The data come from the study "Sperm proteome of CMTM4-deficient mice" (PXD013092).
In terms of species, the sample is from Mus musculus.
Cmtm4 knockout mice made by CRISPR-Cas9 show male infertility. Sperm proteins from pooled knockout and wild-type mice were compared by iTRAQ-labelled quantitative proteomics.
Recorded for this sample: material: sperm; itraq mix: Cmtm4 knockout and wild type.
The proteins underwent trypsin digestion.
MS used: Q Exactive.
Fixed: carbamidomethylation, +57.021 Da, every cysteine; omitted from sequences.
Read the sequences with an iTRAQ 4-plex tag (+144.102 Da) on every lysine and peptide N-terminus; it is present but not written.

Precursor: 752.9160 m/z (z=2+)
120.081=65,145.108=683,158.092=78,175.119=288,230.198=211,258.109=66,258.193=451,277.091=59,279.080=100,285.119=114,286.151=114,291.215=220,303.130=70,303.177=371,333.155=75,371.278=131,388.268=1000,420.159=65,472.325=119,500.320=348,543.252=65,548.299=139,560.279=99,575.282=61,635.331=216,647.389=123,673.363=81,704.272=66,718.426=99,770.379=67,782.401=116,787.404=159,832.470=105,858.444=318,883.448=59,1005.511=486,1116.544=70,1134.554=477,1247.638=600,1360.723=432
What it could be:
1. IIEFANIQEQR (near certain)
Elemental formula: C64[13C]3H109N18[15N]O20
Calculated mass: 1503.8167 Da
Mass error: +0.5 ppm
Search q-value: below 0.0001
Observed mass: 1503.817 Da
Assignments: [(120.081, "imm(F)"), (145.108, "tag ion"), (158.092, "y1-NH3"), (175.119, "y1"), (230.198, "a1"), (258.109, "int QE"), (258.193, "b1"), (286.151, "y2-NH3"), (303.177, "y2"), (333.155, "int FAN"), (371.278, "b2"), (472.325, "a3"), (500.320, "b3"), (543.252, "y4-NH3"), (560.279, "y4"), (647.389, "b4"), (673.363, "y5"), (718.426, "b5"), (770.379, "y6-NH3"), (787.404, "y6"), (832.470, "b6"), (858.444, "y7"), (1005.511, "y8"), (1116.544, "y9-H2O"), (1134.554, "y9"), (1247.638, "y10")]